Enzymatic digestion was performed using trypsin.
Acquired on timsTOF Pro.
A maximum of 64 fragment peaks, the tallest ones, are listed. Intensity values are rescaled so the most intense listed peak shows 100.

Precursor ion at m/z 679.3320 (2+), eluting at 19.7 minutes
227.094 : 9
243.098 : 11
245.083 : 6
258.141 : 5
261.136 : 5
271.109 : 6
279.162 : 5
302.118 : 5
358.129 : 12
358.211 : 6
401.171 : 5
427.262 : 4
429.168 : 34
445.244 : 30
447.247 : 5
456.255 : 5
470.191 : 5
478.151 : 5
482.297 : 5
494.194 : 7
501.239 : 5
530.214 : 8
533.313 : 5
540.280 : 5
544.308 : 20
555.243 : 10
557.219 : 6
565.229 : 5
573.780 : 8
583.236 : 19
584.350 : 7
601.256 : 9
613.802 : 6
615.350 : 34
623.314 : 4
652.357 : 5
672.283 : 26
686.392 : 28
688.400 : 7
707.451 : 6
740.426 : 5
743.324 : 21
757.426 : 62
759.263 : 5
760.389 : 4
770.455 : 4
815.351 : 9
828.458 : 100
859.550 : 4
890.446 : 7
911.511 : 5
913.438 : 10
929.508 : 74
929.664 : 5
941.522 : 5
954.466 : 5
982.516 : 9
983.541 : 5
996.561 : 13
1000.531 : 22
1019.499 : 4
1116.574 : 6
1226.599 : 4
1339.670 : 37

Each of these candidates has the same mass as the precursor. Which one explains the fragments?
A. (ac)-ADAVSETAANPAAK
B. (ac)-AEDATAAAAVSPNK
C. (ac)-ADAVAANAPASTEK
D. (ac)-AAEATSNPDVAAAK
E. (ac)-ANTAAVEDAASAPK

(ac)-AEDATAAAAVSPNK (B). Matched b and y fragment ions: 0 for A, 17 for B, 0 for C, 0 for D and 1 for E.

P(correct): 99%
Peak identities: b_2+ = 243.098; b_3+ = 358.129; y_3+ = 358.211; a_4+ = 401.171; b_4+ = 429.168; y_4+ = 445.244; y_10-H2O++ = 456.255; b_5+ = 530.214; y_5+ = 544.308; b_6-H2O+ = 583.236; b_6+ = 601.256; y_13-H2O++ = 613.802; y_6+ = 615.350; b_7+ = 672.283; y_7+ = 686.392; b_8+ = 743.324; y_8+ = 757.426; y_9+ = 828.458; y_10-H2O+ = 911.511; b_10+ = 913.438; y_10+ = 929.508; y_11-H2O+ = 982.516; y_11-NH3+ = 983.541; y_11+ = 1000.531; y_13-H2O+ = 1226.599